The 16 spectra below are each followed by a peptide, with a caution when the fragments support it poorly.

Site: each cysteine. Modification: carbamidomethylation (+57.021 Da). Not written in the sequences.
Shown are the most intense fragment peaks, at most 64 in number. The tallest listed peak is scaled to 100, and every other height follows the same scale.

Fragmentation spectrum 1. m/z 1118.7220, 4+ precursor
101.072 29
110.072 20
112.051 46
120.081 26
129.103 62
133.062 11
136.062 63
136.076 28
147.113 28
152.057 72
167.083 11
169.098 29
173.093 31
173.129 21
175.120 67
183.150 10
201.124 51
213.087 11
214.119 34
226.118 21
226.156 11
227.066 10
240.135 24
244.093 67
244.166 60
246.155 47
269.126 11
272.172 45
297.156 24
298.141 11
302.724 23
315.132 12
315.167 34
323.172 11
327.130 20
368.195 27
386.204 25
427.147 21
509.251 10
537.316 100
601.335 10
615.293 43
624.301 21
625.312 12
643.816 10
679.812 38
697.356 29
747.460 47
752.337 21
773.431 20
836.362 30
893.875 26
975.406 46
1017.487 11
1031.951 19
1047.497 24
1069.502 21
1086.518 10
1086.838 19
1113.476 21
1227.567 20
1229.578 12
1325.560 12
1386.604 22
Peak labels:
* 175.120 = y1
* 246.155 = y2
* 975.406 = y16-H3PO4^2
* 615.293 = y10^2
* 679.812 = y11^2
* 214.119 = b3
* 315.167 = b4
* 836.362 = y14-H3PO4^2
* 697.356 = b8-H2O
* 101.072 = Imm-Q
* 136.076 = Imm-Y
* 368.195 = b5-H2O
* 893.875 = y15-H3PO4^2
* 386.204 = b5
* 297.156 = b4-H2O
* 1113.476 = y18-H3PO4^2
* 773.431 = y6
* 1031.951 = y17-H3PO4^2
* 315.132 = internal-DQA
* 1229.578 = y10
* 1017.487 = y8
* 509.251 = y8^2
Shortlist: {"GGVTATDIEDQTVDQASNENTYLYDS(ph)EDEPDEDRLEEAR isolated at M+2": "90%"}

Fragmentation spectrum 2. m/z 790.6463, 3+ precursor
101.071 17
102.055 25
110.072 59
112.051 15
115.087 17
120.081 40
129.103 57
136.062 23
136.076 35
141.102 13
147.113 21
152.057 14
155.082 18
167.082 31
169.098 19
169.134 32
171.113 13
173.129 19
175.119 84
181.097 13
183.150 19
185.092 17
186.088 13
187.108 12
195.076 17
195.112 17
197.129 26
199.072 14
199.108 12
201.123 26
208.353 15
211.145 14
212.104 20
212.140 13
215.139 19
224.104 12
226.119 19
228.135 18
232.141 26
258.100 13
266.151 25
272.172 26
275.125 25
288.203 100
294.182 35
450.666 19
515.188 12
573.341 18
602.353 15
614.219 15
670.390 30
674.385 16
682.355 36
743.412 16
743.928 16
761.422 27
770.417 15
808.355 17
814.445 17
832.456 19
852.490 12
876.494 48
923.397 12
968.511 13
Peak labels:
* 288.203 = y2
* 175.119 = y1
* 110.072 = Imm-H
* 136.076 = Imm-Y
* 761.422 = y7
* 102.055 = Imm-E
* 275.125 = b2
* 450.666 = b7-H3PO4^2
* 832.456 = y8
* 573.341 = y5
* 814.445 = y8-H2O
* 743.412 = y7-H2O
* 674.385 = y6
* 515.188 = b8-H3PO4^2
Shortlist: {"HHYDYS(ph)DEES(ph)LASTGIDIR isolated at M+2": "80%"}

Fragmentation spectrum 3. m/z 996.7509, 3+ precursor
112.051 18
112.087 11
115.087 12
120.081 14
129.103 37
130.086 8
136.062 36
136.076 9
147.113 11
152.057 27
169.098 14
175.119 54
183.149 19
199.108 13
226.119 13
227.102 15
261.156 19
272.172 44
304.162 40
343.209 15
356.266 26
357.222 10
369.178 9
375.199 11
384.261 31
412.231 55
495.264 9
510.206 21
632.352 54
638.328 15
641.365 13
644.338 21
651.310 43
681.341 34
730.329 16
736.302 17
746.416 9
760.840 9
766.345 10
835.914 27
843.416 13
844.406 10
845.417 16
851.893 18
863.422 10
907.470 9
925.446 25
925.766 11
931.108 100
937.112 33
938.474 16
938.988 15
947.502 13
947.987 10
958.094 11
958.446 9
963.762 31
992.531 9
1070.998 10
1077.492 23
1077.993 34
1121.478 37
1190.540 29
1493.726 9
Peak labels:
* 412.231 = b4-H3PO4
* 175.119 = y1
* 651.310 = y5
* 304.162 = y2
* 1121.478 = y9
* 1077.993 = y18-H3PO4^2 iso1
* 963.762 = parent-H3PO4^3
* 1190.540 = y20-H3PO4^2
* 1077.492 = y18-H3PO4^2
* 510.206 = b4
* 851.893 = y14-H3PO4^2
* 736.302 = b6
* 343.209 = b3
* 638.328 = b6-H3PO4
* 169.098 = b2-H2O
* 120.081 = Imm-F
* 112.087 = Imm-R-NH3
* 760.840 = y12^2
Shortlist: {"SVRS(ph)PEPQPELS(ph)QRDPEEDAFEER isolated at M+1": "90%"}

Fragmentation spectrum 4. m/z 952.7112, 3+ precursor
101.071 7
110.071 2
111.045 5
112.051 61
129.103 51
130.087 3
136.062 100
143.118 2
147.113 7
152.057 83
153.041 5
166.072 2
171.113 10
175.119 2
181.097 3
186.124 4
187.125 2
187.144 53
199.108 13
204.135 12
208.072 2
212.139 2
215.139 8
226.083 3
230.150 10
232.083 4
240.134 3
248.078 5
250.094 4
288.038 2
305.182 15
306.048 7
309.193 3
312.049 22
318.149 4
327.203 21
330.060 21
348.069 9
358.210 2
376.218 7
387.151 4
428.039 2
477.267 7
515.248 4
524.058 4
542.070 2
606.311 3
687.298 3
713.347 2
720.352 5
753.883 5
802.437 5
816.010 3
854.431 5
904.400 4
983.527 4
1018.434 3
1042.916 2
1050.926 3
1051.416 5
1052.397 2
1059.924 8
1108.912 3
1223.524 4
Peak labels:
* 187.144 = a2
* 129.103 = y1-H2O
* 305.182 = y3
* 204.135 = y2
* 215.139 = b2
* 147.113 = y1
* 477.267 = y5
* 376.218 = y4
* 720.352 = y7
* 904.400 = y9-H3PO4
* 186.124 = y2-H2O
* 130.087 = y1-NH3
* 606.311 = y6
* 1108.912 = y21-H3PO4^2
* 358.210 = y4-H2O
Shortlist: {"TLPTKPSSDKGDDS(ph)DDNS(ph)DNETATGK isolated at M+1": "30%", "TLPTKPS(ph)SDKGDDSDDNS(ph)DNETATGK isolated at M+1": "25%", "TLPTKPSS(ph)DKGDDSDDNS(ph)DNETATGK isolated at M+1": "15%", "TLPT(ph)KPSSDKGDDSDDNS(ph)DNETATGK isolated at M+1": "10%"}
Localization is not certain.

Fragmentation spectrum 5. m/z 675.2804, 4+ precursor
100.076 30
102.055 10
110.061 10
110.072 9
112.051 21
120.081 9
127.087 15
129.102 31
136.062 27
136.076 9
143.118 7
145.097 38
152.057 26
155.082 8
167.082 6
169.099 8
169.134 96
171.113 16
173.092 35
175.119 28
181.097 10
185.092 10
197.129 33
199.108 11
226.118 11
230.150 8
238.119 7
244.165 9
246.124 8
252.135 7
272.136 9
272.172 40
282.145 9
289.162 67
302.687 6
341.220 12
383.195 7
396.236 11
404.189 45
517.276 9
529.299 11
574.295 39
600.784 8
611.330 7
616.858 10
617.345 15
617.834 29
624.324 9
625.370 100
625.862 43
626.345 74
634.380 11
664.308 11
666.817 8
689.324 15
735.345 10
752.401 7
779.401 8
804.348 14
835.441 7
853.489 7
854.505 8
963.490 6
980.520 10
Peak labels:
* 289.162 = y2
* 404.189 = y3
* 574.295 = y5
* 145.097 = a2
* 173.092 = b2
* 175.119 = y1
* 689.324 = y6
* 804.348 = y7
* 529.299 = internal-PTTTK
* 102.055 = Imm-E
* 136.076 = Imm-Y
* 517.276 = y4
* 272.136 = y2-NH3
* 155.082 = b2-H2O
* 252.135 = b3-H2O
Shortlist: {"ATPVPTTTKPAS(ph)YSS(ph)DEDDGIDNR isolated at M+1": "5%", "ATPVPTTTKPAS(ph)YS(ph)SDEDDGIDNR isolated at M+1": "5%", "ATPVPTTTKPASYS(ph)S(ph)DEDDGIDNR isolated at M+1": "5%", "ATPVPT(ph)TTKPAS(ph)YSSDEDDGIDNR isolated at M+1": "5%"}
Localization is not certain.

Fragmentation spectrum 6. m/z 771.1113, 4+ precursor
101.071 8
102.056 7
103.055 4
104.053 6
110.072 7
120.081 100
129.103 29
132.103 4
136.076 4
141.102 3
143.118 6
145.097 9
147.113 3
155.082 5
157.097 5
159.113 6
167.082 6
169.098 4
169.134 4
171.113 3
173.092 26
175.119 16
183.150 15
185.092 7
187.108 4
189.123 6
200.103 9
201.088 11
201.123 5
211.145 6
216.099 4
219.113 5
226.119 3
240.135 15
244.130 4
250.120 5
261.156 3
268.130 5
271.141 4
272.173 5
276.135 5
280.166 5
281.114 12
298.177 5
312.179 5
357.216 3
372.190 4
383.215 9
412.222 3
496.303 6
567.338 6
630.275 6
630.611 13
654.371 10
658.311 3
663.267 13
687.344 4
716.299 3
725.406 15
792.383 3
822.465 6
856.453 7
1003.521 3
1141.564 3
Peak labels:
* 120.081 = Imm-F
* 173.092 = b2
* 175.119 = y1
* 725.406 = y7
* 183.150 = internal-PI-CO
* 654.371 = y6
* 145.097 = a2
* 383.215 = y3
* 200.103 = internal-AQ
* 101.071 = Imm-Q
* 110.072 = Imm-H
* 856.453 = y8
* 185.092 = internal-SP
* 496.303 = y4
* 567.338 = y5
* 159.113 = internal-SV-CO
* 104.053 = Imm-M
* 211.145 = internal-PI
* 167.082 = internal-SP-H2O
* 312.179 = y2
* 157.097 = internal-SP-CO
* 298.177 = internal-PIS
* 276.135 = internal-QF
* 201.123 = internal-IS
* 280.166 = internal-PIS-H2O
* 155.082 = b2-H2O
* 244.130 = b3
* 187.108 = internal-SV
* 372.190 = b4
* 271.141 = internal-AAQ
* 169.098 = internal-SV-H2O
* 687.344 = b7-H2O
* 1003.521 = y9
* 226.119 = b3-H2O
* 792.383 = b8
Shortlist: {"TAAQFSVSPSTFQS(ph)PISSSSFMASALAHR isolated at M+1": "25%", "TAAQFSVSPSTFQSPIS(ph)SSSFMASALAHR isolated at M+1": "15%", "TAAQFSVSPSTFQSPISS(ph)SSFMASALAHR isolated at M+1": "10%", "TAAQFSVSPSTFQSPISSS(ph)SFMASALAHR isolated at M+1": "10%"}
Localization is not certain.

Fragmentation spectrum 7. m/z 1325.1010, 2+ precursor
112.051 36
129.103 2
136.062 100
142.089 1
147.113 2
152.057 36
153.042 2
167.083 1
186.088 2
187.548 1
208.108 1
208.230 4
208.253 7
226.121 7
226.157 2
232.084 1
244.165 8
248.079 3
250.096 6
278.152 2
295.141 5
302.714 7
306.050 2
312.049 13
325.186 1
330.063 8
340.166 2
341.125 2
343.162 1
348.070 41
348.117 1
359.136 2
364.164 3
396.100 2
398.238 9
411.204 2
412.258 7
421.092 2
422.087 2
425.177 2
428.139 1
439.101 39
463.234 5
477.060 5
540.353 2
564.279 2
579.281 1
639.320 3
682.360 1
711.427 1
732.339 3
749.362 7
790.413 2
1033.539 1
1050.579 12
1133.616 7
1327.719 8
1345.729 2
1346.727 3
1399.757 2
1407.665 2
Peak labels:
* 1050.579 = y10
* 244.165 = y2
* 1327.719 = y13-H3PO4
* 412.258 = y4
* 1133.616 = y11-H3PO4
* 129.103 = y1-H2O
* 186.088 = b2
* 540.353 = y5
* 1407.665 = y13-H2O
* 226.157 = y2-H2O
* 147.113 = y1
* 1033.539 = y10-NH3
* 711.427 = y7
Shortlist: {"NATSS(ph)PQVTNAAPPT(ph)PNQGNKPAPK isolated at M+2": "20%", "NATS(ph)SPQVTNAAPPT(ph)PNQGNKPAPK isolated at M+2": "15%", "NAT(ph)SSPQVTNAAPPT(ph)PNQGNKPAPK isolated at M+2": "15%", "NATS(ph)S(ph)PQVTNAAPPTPNQGNKPAPK isolated at M+2": "10%"}
Localization is not certain.

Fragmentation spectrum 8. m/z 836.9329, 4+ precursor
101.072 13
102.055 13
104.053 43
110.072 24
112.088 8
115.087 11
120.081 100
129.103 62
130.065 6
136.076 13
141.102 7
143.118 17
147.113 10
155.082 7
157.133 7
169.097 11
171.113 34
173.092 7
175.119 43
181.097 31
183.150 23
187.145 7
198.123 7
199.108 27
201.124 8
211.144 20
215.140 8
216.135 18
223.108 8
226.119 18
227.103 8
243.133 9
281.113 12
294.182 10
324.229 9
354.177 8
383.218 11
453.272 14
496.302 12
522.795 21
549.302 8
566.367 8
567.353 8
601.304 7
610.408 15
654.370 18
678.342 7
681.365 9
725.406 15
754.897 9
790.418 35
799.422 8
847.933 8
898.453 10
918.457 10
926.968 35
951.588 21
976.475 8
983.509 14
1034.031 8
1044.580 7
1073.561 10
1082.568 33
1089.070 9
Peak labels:
* 120.081 = Imm-F
* 175.119 = y1
* 104.053 = Imm-M
* 926.968 = y17-H3PO4^2
* 790.418 = y14-H3PO4^2
* 171.113 = b2
* 181.097 = internal-PT-H2O
* 199.108 = internal-PT
* 183.150 = internal-PL-CO
* 951.588 = b9
* 522.795 = y9^2
* 211.144 = internal-PL
* 216.135 = internal-SK
* 143.118 = a2
* 453.272 = internal-PLLE
* 983.509 = y18-H3PO4^2
* 102.055 = Imm-E
* 898.453 = y16-H3PO4^2
* 754.897 = y13-H3PO4^2
* 324.229 = internal-PLL
* 243.133 = internal-LE
* 681.365 = y12-H3PO4^2
* 847.933 = y15-H3PO4^2
* 215.140 = internal-TL
* 1034.031 = y19-H3PO4^2
* 201.124 = internal-LS
* 112.088 = Imm-R-NH3
* 549.302 = y5
* 187.145 = internal-TL-CO
* 198.123 = internal-SK-H2O
* 1044.580 = y9
* 678.342 = y6
Shortlist: {"GLSKPLLELMPTLGTDAFTFS(ph)PIRESTVSR isolated at M+1": "70%", "GLSKPLLELMPTLGTDAFT(ph)FSPIRESTVSR isolated at M+1": "25%"}
Localization is not certain.

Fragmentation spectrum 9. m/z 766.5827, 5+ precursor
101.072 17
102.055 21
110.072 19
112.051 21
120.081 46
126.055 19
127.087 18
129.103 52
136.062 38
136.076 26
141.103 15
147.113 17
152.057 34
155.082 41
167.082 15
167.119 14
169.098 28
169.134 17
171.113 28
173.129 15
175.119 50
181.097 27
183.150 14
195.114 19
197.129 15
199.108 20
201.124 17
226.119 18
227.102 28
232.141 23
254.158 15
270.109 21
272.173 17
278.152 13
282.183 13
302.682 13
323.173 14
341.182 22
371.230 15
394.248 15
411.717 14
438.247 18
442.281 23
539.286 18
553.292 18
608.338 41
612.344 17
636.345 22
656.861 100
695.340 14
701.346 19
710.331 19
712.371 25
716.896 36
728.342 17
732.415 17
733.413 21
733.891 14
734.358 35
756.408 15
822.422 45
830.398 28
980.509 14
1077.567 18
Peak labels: none
Shortlist: no confident match

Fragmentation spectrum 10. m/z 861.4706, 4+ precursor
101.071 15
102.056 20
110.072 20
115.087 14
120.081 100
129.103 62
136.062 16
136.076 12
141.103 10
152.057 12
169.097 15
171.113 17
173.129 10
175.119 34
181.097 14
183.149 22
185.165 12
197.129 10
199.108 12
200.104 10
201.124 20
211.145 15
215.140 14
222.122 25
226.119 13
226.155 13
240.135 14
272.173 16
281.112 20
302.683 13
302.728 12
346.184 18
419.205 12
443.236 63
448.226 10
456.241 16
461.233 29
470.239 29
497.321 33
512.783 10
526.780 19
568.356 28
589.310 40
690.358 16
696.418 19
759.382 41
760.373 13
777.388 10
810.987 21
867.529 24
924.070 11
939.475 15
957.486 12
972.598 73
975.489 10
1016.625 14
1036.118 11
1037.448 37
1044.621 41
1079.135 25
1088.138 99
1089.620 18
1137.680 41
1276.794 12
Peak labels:
* 120.081 = Imm-F
* 1088.138 = y21^2
* 972.598 = y18^2
* 759.382 = b7-H3PO4
* 1137.680 = y22^2
* 1044.621 = y20^2
* 589.310 = b5
* 1037.448 = b9-H2O
* 175.119 = y1
* 497.321 = y4
* 568.356 = y5
* 1079.135 = y21-H2O^2
* 867.529 = y16^2
* 183.149 = internal-PL-CO
* 810.987 = y15^2
* 201.124 = internal-VT
* 696.418 = y6
* 171.113 = internal-AV
* 272.173 = y2
* 690.358 = b6
* 101.071 = Imm-Q
* 211.145 = internal-PL
* 169.097 = internal-AP
* 215.140 = internal-TL
* 181.097 = internal-PT-H2O
* 226.155 = internal-PK
* 419.205 = b3
* 199.108 = internal-PT
* 1276.794 = y12
* 957.486 = b9-H3PO4
* 1036.118 = y20-NH3^2
* 924.070 = y17^2
* 200.104 = internal-QA
* 197.129 = internal-PV
* 173.129 = internal-VT-CO
* 141.103 = internal-AP-CO
Shortlist: {"RFDAVTS(ph)PTLVSGSPLITSRPVTVAIQAPKPR isolated at M+1": "65%", "RFDAVTSPTLVS(ph)GSPLITSRPVTVAIQAPKPR isolated at M+1": "15%", "RFDAVTSPT(ph)LVSGSPLITSRPVTVAIQAPKPR isolated at M+1": "10%", "RFDAVTSPTLVSGS(ph)PLITSRPVTVAIQAPKPR isolated at M+1": "5%"}
Localization is not certain.

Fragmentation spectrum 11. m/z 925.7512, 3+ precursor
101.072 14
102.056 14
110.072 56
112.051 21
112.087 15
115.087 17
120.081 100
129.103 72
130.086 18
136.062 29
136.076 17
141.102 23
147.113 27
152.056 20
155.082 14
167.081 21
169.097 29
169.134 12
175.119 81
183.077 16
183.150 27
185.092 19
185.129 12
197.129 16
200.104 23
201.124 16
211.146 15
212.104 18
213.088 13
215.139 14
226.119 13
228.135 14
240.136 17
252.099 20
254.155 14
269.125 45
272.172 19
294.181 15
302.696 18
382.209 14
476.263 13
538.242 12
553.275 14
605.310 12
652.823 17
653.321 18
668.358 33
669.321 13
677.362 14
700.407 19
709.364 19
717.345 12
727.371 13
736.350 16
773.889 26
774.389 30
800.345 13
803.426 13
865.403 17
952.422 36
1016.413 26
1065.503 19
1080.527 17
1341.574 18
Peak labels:
* 120.081 = Imm-F
* 175.119 = y1
* 110.072 = Imm-H
* 269.125 = b3-H3PO4
* 952.422 = y8-CH4SO
* 774.389 = b15-H3PO4^2 iso1
* 773.889 = b15-H3PO4^2
* 1016.413 = y8
* 200.104 = b2
* 709.364 = b14-H3PO4^2
* 1065.503 = y9-CH4SO
* 653.321 = b13-H3PO4^2 iso1
* 652.823 = b13-H3PO4^2
* 183.077 = b2-NH3
* 736.350 = y6-CH4SO
* 112.087 = Imm-R-NH3
* 102.056 = Imm-E
* 382.209 = b4-H3PO4
* 101.072 = Imm-Q
* 800.345 = y6
* 476.263 = y4-CH4SO
* 803.426 = b8-H3PO4
Shortlist: {"AQS(ph)LAGHRPSSTELEISEMEAM(ox)FR isolated at M+2": "70%", "AQSLAGHRPS(ph)STELEISEM(ox)EAMFR isolated at M+2": "10%"}
Localization is not certain.

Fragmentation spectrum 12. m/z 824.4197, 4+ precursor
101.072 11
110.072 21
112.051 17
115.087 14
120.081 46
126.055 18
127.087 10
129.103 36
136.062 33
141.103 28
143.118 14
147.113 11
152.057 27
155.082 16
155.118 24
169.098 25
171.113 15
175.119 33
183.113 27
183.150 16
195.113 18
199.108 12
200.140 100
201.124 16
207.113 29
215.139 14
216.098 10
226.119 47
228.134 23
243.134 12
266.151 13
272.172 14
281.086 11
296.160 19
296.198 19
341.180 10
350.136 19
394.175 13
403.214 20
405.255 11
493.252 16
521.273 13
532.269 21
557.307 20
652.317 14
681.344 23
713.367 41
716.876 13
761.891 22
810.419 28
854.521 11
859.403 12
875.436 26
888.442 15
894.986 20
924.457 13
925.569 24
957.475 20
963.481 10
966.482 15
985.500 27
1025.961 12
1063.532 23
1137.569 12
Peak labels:
* 226.119 = internal-PGA
* 713.367 = y15-H3PO4^2
* 175.119 = y1
* 810.419 = y17-H3PO4^2
* 141.103 = a2
* 875.436 = y26^3
* 169.098 = b2
* 925.569 = b10
* 1063.532 = y11
* 681.344 = y7
* 761.891 = y16-H3PO4^2
* 532.269 = y11^2
* 110.072 = Imm-H
* 296.160 = internal-PPT
* 966.482 = y10
* 652.317 = internal-PPTPQM
* 266.151 = b3
* 521.273 = internal-PPTPQ
* 859.403 = y17^2
* 854.521 = b9
* 101.072 = Imm-Q
* 341.180 = y7^2
* 216.098 = internal-GAS
Shortlist: {"APPPPLPALAPPTPQMPPPPVS(ph)PPTSPGASHGR isolated at M+1": "90%"}

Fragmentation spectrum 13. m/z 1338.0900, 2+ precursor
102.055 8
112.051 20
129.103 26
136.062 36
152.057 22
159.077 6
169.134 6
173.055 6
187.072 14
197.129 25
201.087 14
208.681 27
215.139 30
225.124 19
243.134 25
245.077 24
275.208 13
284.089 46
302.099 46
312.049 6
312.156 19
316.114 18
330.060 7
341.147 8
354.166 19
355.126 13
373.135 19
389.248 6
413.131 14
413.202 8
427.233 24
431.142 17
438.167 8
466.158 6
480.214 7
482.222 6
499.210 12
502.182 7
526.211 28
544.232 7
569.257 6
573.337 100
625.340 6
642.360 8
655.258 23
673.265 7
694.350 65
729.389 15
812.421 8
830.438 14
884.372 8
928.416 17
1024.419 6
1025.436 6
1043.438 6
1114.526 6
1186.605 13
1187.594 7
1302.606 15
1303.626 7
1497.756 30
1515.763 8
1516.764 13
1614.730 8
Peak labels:
* 573.337 = y5
* 284.089 = internal-EGD-H2O
* 302.099 = internal-EGD
* 215.139 = a2
* 526.211 = b5-H2O
* 129.103 = y1-H2O
* 243.134 = b2
* 427.233 = internal-PSNK
* 655.258 = b6-H2O
* 373.135 = internal-GDEA
* 312.156 = internal-PVD
* 354.166 = b3-H2O
* 225.124 = b2-H2O
* 316.114 = internal-DEA
* 928.416 = y8
* 431.142 = internal-EGDE
* 729.389 = y7-H3PO4
* 1302.606 = y12
* 830.438 = y8-H3PO4
* 1516.764 = y15-H3PO4 iso1
* 275.208 = y2
* 102.055 = a1
* 413.202 = internal-TPVD
* 884.372 = b9-H2O
* 1515.763 = y15-H3PO4
* 642.360 = y6-H3PO4
* 544.232 = b5
* 673.265 = b6
* 389.248 = y3
* 1114.526 = y10
Shortlist: {"ELEGDEAGTGTPVDTSSVTSS(ph)PSNKK isolated at M+2": "90%"}

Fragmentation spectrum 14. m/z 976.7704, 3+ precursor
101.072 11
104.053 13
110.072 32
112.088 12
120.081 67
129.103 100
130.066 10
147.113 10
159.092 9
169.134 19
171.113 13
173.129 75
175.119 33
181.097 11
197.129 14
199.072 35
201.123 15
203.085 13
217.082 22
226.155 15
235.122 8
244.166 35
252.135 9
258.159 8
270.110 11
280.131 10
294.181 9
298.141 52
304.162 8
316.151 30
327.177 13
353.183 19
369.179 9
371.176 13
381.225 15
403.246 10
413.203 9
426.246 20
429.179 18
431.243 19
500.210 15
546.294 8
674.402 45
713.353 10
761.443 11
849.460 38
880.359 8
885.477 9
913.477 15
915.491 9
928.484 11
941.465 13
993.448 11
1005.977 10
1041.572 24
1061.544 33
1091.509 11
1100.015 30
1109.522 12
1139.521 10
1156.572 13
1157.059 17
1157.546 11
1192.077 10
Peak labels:
* 120.081 = Imm-F
* 298.141 = b3-H2O
* 849.460 = y8
* 199.072 = b2-H2O
* 175.119 = y1
* 1061.544 = y10
* 110.072 = Imm-H
* 316.151 = b3
* 1100.015 = y20-H3PO4^2
* 217.082 = b2
* 429.179 = b4-H2O
* 941.465 = y17-H3PO4^2
* 104.053 = Imm-M
* 112.088 = Imm-R-NH3
* 1192.077 = y22-H3PO4^2
* 1005.977 = y18-H3PO4^2
* 159.092 = Imm-W
Shortlist: {"ESVMALGMEWTNGRHS(ph)PDAFANLSAR isolated at M+1": "80%", "ESVMALGMEWT(ph)NGRHSPDAFANLSAR isolated at M+1": "10%"}
Localization is not certain.

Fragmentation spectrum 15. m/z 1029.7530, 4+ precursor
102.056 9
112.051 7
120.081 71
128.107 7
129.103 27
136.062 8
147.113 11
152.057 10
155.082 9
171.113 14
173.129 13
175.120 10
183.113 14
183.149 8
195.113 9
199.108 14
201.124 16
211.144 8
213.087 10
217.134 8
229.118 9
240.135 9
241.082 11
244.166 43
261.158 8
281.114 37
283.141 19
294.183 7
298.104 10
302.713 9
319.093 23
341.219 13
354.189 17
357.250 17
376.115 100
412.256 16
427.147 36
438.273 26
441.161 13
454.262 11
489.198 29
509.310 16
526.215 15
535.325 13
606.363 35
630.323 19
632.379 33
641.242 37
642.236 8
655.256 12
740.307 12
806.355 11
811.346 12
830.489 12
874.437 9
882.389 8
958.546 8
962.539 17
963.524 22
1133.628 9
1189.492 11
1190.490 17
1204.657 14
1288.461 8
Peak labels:
* 606.363 = y6
* 129.103 = y1-H2O
* 962.539 = y10
* 412.256 = y4
* 201.124 = b2
* 509.310 = y5
* 183.113 = b2-H2O
* 1204.657 = y12
* 173.129 = a2
* 147.113 = y1
* 102.056 = Imm-E
* 874.437 = b8
Shortlist: {"VTETESARPIS(ph)SGGVEDEVAPTS(ph)PIKLEIPTSAPPPPAK isolated at M+1": "15%", "VTETESARPISS(ph)GGVEDEVAPTS(ph)PIKLEIPTSAPPPPAK isolated at M+1": "10%", "VTETES(ph)ARPISSGGVEDEVAPTS(ph)PIKLEIPTSAPPPPAK isolated at M+1": "5%"}
Localization is not certain.

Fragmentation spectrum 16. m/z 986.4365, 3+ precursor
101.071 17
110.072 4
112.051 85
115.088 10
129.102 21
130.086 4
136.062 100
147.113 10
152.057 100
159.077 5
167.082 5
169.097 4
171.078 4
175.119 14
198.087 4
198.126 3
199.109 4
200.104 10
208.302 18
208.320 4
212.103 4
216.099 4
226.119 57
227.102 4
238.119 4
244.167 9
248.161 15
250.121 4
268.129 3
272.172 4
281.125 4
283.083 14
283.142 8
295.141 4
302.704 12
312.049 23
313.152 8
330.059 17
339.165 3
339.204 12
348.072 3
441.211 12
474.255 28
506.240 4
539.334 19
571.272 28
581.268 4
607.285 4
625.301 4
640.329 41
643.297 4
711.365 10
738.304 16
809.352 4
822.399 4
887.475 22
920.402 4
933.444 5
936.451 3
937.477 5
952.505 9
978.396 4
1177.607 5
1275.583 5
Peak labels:
* 640.329 = y6-H3PO4
* 474.255 = y4
* 129.102 = y1-H2O
* 101.071 = Imm-Q
* 738.304 = y6
* 248.161 = y2
* 441.211 = b5
* 339.204 = internal-PQI
* 711.365 = y7-H3PO4
* 147.113 = y1
* 952.505 = y9-H3PO4
* 283.142 = internal-GPQ
* 313.152 = b4
* 159.077 = b2
* 198.087 = b3-H2O
* 295.141 = b4-H2O
* 581.268 = y10-NH3^2
* 130.086 = y1-NH3
* 809.352 = y7
* 216.099 = b3
* 212.103 = internal-GGP
* 978.396 = b10
* 643.297 = b7
* 625.301 = b7-H2O
Shortlist: {"TGGPQTTS(ph)PAAQSTASASPQIQAPS(ph)PETK isolated at M+1": "65%", "TGGPQTTSPAAQSTASAS(ph)PQIQAPS(ph)PETK isolated at M+1": "10%"}
Localization is not certain.

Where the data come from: The biological source of the sample is Neurospora crassa. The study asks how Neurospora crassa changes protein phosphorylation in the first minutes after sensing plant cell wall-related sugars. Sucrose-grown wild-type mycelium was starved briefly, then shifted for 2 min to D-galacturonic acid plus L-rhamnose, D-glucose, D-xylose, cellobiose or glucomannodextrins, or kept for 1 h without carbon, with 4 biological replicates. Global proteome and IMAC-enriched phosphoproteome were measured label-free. Cleaved with trypsin. Instrument = Q Exactive.